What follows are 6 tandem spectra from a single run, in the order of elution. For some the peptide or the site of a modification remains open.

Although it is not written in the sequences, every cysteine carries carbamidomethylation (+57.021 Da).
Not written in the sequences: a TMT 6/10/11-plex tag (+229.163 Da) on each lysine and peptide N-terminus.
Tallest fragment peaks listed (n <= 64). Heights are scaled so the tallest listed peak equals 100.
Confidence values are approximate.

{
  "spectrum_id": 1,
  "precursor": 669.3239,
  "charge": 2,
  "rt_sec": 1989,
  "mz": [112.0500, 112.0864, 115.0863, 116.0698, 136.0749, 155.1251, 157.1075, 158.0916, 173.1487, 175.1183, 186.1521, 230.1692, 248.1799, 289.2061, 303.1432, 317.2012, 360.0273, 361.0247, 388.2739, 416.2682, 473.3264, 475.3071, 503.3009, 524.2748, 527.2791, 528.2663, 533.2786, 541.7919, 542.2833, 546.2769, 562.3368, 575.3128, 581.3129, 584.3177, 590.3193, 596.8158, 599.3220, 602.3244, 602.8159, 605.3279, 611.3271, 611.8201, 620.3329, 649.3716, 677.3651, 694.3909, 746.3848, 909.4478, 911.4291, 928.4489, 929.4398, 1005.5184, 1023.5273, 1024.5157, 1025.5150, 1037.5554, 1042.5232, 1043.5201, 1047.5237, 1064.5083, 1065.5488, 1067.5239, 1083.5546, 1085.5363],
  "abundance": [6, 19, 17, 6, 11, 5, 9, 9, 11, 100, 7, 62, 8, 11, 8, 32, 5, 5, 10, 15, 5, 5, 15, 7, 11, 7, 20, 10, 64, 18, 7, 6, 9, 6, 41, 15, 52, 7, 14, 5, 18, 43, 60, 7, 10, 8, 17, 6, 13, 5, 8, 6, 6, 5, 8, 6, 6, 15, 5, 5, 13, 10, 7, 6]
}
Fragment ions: 112.0864 -> Imm-R-NH3, 136.0749 -> Imm-Y, 157.1075 -> y1-H2O, 158.0916 -> y1-NH3, 175.1183 -> y1, 230.1692 -> tag ion, 289.2061 -> a1, 317.2012 -> b1, 388.2739 -> a2, 416.2682 -> b2, 475.3071 -> a3, 503.3009 -> b3, 533.2786 -> b8-H3PO4++, 620.3329 -> parent-H3PO4++, 649.3716 -> a5, 677.3651 -> b5, 746.3848 -> b6-H3PO4, 909.4478 -> b7-H3PO4, 1065.5488 -> b8-H3PO4
Best hit: SVSSSS[Phospho]YRR (moderate, 75%); SVSSS[Phospho]SYRR (very weak, 15%); SVSS[Phospho]SSYRR (very weak, 10%)

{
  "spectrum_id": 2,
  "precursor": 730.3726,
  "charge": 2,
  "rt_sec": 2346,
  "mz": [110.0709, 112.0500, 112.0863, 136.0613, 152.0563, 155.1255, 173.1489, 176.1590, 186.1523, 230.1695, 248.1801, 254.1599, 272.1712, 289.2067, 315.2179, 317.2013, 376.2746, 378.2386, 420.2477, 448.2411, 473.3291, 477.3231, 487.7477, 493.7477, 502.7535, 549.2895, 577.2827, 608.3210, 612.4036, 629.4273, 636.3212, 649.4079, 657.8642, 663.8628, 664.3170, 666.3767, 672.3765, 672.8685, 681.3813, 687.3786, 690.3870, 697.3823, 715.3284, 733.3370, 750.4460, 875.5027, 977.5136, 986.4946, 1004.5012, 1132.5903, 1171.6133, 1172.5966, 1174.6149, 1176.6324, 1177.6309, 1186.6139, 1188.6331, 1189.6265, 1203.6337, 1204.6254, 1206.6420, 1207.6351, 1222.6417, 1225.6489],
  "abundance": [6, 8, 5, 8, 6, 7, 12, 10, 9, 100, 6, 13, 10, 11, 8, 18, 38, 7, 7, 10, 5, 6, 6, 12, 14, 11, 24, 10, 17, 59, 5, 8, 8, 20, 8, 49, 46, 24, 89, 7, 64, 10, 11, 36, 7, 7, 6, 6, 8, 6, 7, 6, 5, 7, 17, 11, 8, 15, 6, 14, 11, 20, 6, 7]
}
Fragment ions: 112.0863 -> Imm-R-NH3, 230.1695 -> tag ion, 289.2067 -> a1, 317.2013 -> b1, 376.2746 -> y1, 420.2477 -> a2, 448.2411 -> b2, 493.7477 -> b7-H3PO4++, 549.2895 -> a3, 577.2827 -> b3, 612.4036 -> y3-NH3, 629.4273 -> y3, 636.3212 -> a4, 664.3170 -> b4, 681.3813 -> parent-H3PO4++, 733.3370 -> b5-H3PO4, 986.4946 -> b7-H3PO4
Best hit: SMESS[Phospho]PRK (very strong, 99%)

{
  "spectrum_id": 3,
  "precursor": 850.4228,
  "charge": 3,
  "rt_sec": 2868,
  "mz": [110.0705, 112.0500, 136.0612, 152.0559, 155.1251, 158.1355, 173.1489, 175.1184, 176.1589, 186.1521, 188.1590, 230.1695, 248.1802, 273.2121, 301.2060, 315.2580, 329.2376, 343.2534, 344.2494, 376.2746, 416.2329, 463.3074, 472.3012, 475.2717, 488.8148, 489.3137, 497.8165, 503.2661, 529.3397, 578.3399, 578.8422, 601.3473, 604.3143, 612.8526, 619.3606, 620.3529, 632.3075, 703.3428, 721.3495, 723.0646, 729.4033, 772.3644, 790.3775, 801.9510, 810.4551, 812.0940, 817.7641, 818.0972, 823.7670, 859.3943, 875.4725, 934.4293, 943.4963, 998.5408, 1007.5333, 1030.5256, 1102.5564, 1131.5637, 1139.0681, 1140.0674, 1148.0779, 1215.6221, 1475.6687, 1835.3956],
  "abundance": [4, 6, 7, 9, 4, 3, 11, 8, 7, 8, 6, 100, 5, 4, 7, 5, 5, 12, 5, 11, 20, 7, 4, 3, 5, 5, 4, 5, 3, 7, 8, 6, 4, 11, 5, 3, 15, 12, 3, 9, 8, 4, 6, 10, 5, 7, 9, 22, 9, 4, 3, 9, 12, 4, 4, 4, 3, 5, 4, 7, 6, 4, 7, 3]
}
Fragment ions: 230.1695 -> tag ion, 273.2121 -> a1, 301.2060 -> b1, 376.2746 -> y1, 416.2329 -> b2, 463.3074 -> y2, 475.2717 -> a3, 488.8148 -> y5-H3PO4++, 489.3137 -> y5-H3PO4++ 13C, 503.2661 -> b3, 604.3143 -> a4, 619.3606 -> y4-H3PO4, 632.3075 -> b4, 703.3428 -> b5, 772.3644 -> b6-H2O, 790.3775 -> b6, 817.7641 -> parent-H3PO4+++, 818.0972 -> parent-H3PO4+++ 13C, 859.3943 -> b7-H2O, 934.4293 -> b8, 1475.6687 -> b13
Best hit: ADSEASSGPVTEDKSS[Phospho]SK (weak, 50%); ADSEASSGPVTEDKS[Phospho]SSK (weak, 45%)

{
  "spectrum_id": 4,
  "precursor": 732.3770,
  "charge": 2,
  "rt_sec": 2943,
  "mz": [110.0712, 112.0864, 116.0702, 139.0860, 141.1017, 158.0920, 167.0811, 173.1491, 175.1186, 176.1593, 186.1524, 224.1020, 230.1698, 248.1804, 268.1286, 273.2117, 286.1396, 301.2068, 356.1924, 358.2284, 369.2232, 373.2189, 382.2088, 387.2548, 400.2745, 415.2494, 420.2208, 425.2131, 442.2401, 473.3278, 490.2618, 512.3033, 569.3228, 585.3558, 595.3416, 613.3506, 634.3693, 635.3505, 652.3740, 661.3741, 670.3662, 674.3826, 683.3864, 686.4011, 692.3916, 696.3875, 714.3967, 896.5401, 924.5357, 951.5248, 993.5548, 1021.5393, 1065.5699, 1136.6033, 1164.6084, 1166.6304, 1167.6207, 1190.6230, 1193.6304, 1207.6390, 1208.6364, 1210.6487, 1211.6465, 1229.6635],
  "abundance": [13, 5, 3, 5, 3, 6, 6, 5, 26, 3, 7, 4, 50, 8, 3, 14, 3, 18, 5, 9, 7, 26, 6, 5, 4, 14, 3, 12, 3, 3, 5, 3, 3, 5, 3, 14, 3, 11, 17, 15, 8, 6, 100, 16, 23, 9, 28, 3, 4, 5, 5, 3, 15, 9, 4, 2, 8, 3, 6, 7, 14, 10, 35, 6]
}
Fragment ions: 112.0864 -> Imm-R-NH3, 158.0920 -> y1-NH3, 175.1186 -> y1, 230.1698 -> tag ion, 273.2117 -> a1, 301.2068 -> b1, 356.1924 -> y3-NH3, 358.2284 -> b2, 373.2189 -> y3, 387.2548 -> a3, 415.2494 -> b3, 442.2401 -> y4-H3PO4, 512.3033 -> b4, 585.3558 -> a5, 595.3416 -> b5-H2O, 613.3506 -> b5, 652.3740 -> y6-H3PO4, 683.3864 -> parent-H3PO4++, 686.4011 -> a6, 696.3875 -> b6-H2O, 714.3967 -> b6, 896.5401 -> a8, 924.5357 -> b8, 951.5248 -> y9-H3PO4, 993.5548 -> b9-H3PO4, 1065.5699 -> y11-H3PO4
Best hit: AGGPTTPLS[Phospho]PTR (very strong, 99%)

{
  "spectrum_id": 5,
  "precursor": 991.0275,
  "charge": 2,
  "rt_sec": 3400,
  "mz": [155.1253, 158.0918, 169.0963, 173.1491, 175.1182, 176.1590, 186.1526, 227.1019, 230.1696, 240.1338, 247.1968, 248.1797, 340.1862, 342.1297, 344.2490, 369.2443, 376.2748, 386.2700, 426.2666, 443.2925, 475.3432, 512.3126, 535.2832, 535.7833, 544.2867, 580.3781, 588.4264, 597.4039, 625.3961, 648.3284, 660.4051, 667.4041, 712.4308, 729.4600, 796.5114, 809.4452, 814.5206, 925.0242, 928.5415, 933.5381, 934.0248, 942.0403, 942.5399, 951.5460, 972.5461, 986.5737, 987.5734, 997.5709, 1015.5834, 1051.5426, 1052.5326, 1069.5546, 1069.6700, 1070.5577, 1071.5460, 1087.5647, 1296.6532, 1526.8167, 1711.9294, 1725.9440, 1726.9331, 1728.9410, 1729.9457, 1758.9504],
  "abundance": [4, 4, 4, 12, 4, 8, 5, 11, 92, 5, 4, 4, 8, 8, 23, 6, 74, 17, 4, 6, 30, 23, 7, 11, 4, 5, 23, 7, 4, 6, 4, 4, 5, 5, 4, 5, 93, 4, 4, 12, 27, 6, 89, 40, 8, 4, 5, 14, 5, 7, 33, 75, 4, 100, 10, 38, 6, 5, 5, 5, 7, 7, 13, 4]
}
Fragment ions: 230.1696 -> tag ion, 340.1862 -> int(PEI), 342.1297 -> int(DPE), 376.2748 -> y1, 386.2700 -> b1, 426.2666 -> b2-NH3, 443.2925 -> b2, 475.3432 -> y2, 512.3126 -> b3-H3PO4, 535.2832 -> b9-H3PO4++, 588.4264 -> y3, 625.3961 -> b4-H3PO4, 648.3284 -> b11-H3PO4++, 712.4308 -> b5-H3PO4, 796.5114 -> y5-H2O, 814.5206 -> y5, 942.0403 -> parent-H3PO4++, 986.5737 -> y7, 987.5734 -> y7 13C, 1069.5546 -> b9-H3PO4, 1070.5577 -> b9-H3PO4 13C
Best hit: RGS[Phospho]LSNAGDPEIVK (moderate, 70%); RGSLS[Phospho]NAGDPEIVK (very weak, 30%)

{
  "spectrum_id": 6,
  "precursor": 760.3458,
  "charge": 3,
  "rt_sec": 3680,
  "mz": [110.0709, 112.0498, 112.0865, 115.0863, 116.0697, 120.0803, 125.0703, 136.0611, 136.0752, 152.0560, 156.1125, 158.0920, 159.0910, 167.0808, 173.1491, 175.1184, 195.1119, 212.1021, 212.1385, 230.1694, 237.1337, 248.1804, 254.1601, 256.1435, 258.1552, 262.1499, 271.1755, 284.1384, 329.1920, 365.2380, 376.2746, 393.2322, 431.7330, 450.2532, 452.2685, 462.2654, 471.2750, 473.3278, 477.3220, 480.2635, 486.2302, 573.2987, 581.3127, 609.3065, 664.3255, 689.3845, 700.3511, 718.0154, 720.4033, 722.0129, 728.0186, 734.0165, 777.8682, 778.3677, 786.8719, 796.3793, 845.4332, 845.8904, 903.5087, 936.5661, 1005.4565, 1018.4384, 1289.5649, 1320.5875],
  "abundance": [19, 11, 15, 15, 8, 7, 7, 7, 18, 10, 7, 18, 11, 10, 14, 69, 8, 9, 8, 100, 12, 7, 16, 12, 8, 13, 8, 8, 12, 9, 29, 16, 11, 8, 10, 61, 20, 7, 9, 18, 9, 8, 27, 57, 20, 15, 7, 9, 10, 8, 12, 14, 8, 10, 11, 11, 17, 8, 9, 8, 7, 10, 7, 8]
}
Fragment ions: 112.0865 -> Imm-R-NH3, 136.0752 -> Imm-Y, 158.0920 -> y1-NH3, 159.0910 -> Imm-W, 175.1184 -> y1, 230.1694 -> tag ion, 254.1601 -> int(PR), 256.1435 -> int(PW-CO), 271.1755 -> y2-NH3, 284.1384 -> int(PW), 365.2380 -> a1, 393.2322 -> b1, 431.7330 -> b5++, 452.2685 -> a2, 462.2654 -> y4, 480.2635 -> b2, 573.2987 -> b7++, 581.3127 -> a3, 609.3065 -> b3, 664.3255 -> y6, 786.8719 -> y14-H3PO4++, 845.4332 -> b5-NH3
Best hit: YSEPRPWSS[Phospho]TDSDSSLR (weak, 40%); YSEPRPWS[Phospho]STDSDSSLR (very weak, 30%); YSEPRPWSST[Phospho]DSDSSLR (very weak, 25%)

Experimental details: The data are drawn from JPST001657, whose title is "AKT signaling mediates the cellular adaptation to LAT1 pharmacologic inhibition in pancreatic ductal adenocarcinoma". Sample organism: Homo sapiens. Proteolysis: trypsin. For these measurements the instrument was Q Exactive.